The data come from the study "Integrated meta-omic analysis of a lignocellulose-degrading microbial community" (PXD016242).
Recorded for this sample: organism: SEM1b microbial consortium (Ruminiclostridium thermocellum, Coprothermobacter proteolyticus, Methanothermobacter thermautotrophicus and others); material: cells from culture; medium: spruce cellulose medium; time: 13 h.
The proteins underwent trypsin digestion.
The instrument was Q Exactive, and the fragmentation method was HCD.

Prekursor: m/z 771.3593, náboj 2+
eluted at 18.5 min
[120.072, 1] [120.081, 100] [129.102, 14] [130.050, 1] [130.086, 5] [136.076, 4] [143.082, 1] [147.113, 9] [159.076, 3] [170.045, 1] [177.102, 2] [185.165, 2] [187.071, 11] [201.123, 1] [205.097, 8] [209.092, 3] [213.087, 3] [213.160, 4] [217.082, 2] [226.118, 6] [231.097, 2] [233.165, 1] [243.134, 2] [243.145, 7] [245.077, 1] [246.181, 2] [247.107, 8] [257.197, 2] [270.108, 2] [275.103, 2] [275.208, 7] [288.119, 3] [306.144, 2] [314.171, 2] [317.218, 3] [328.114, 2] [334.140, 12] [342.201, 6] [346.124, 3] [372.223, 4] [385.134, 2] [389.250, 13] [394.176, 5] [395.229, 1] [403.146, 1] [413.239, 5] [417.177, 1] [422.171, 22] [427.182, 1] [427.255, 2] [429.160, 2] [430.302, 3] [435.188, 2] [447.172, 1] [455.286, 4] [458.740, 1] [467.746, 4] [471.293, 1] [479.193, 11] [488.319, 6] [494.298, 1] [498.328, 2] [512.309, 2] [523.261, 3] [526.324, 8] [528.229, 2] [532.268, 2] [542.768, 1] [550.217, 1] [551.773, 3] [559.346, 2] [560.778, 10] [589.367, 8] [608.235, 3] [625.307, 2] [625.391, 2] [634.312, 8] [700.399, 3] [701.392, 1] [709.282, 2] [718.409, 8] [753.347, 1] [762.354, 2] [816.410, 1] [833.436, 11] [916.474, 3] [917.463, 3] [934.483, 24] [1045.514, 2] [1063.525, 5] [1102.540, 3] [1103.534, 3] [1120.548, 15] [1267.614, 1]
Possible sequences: {"[Gln->pyro-Glu]-QYFGETDETVNKK": "confident, 99%"}
Modified residues: cyclisation to pyroglutamate on the N-terminus | Explained intensity: 83% | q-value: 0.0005 | From protein: Triosephosphate isomerase (tpiA, A3DBQ1) | Taxon: Acetivibrio thermocellus | Measured neutral mass: 1540.704 Da | Residues the ladder does not order: Q1-Y2
Peaks accounted for: y1 at 147.11; y2 at 275.21; y3 at 389.25; y4 at 488.32; y5 at 589.37; y6 at 718.41; y7 at 833.44; y8 at 934.48; y8++ at 467.75; y9 at 1063.53; y9++ at 532.27; y10 at 1120.55; y10++ at 560.78; y11 at 1267.61; y11++ at 634.31; b2 at 275.10; b3 at 422.17; b4 at 479.19; b5 at 608.24; b6 at 709.28; y1-H2O at 129.10; y1-NH3 at 130.09; y2-H2O at 257.20; y3-NH3 at 372.22; y4-NH3 at 471.29; y6-H2O at 700.40; y7-NH3 at 816.41; y8-H2O at 916.47; y8-NH3 at 917.46; y8-H2O++ at 458.74; y9-H2O at 1045.51; y9-H2O++ at 523.26; y10-H2O at 1102.54; y10-H2O++ at 551.77; y11-H2O++ at 625.31; a2 at 247.11; a3 at 394.18; prec-H2O++ at 762.35; GE-CO internal at 159.08; FG-CO internal at 177.10; GE internal at 187.07; TV internal at 201.12; FG internal at 205.10; ET-H2O internal at 213.09; TD internal at 217.08; ET internal at 231.10; NK internal at 243.15; DE internal at 245.08; GET-H2O internal at 270.11; GET internal at 288.12; ETD-H2O internal at 328.11; FGE internal at 334.14; ETD internal at 346.12; GETD internal at 403.15; FGET internal at 435.19; TDET internal at 447.17; Imm-F at 120.08; Imm-Y at 136.08; y10-H2O isotope at 1103.53